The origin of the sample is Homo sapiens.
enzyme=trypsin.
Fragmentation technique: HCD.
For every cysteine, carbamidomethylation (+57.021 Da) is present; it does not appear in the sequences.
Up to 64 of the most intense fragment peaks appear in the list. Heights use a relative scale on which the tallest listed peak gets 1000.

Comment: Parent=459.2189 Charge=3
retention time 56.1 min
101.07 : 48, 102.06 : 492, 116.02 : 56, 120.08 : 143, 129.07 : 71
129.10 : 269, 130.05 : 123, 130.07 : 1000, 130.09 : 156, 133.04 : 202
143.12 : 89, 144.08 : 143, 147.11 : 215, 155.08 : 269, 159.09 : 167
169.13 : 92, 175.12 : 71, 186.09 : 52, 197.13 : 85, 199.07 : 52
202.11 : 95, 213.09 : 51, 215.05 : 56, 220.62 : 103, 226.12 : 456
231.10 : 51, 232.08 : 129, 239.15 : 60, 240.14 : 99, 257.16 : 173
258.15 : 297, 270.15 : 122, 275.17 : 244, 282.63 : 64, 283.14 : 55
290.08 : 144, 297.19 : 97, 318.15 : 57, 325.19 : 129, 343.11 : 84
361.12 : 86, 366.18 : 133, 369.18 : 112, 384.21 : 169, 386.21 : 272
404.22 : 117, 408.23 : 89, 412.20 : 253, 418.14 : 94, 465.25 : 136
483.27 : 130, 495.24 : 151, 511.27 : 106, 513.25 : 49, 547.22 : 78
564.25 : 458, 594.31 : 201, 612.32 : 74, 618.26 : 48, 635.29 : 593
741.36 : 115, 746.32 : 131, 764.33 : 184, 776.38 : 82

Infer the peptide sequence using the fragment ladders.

The precursor has m/z 459.2189 and charge 3+, which gives a neutral mass of 1374.635 Da.

The y ions, taken from the C-terminus, build up from water plus a proton (19.018):
y1 147.11: +128.09 = K
y2 275.17: +128.06 = Q
y3 404.22: +129.05 = E
y4 564.25: +160.03 = C(+57.02)
y5 635.29: +71.04 = A
y6 764.33: +129.04 = E
From the last y ion to the intact peptide (MH+): 611.31 = residues not identified by this step

b ions: N-terminus first, starting mass one proton (1.007):
b2 197.13: +196.12 = tentatively P + V, order unknown
b 325.19: +128.06 = tentatively Q, or A + G, order unknown
b 511.27: +186.08 = W
b 612.32: +101.05 = T
b 741.36: +129.04 = E

From these steps alone: [196.12][128.06]WTEACEQK.

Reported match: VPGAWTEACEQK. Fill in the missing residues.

196.12 = VP (calculated 196.121)
128.06 = GA (calculated 128.059)
The peptide's calculated mass is 1374.624 Da.

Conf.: 0.99
What each peak is:
immonium Q 101.07
immonium E 102.06
y(1)-H2O+ 129.10
y(1)-NH3+ 130.09
immonium C(cam) 133.04
y(1)+ 147.11
immonium W 159.09
a(2)+ 169.13
b(2)+ 197.13
internal PGA 226.12
y(2)-H2O+ 257.16
y(2)-NH3+ 258.15
y(2)+ 275.17
y(4)++ 282.63
a(4)+ 297.19
y(5)++ 318.15
b(4)+ 325.19
internal EAC-H2O 343.11
internal EAC 361.12
y(3)-H2O+ 386.21
y(3)+ 404.22
internal PGAW 412.20
internal CEQ 418.14
a(5)+ 483.27
b(5)+ 511.27
internal PGAWT 513.25
y(4)-NH3+ 547.22
y(4)+ 564.25
b(6)-H2O+ 594.31
b(6)+ 612.32
y(5)-NH3+ 618.26
y(5)+ 635.29
b(7)+ 741.36
y(6)-H2O+ 746.32
y(6)+ 764.33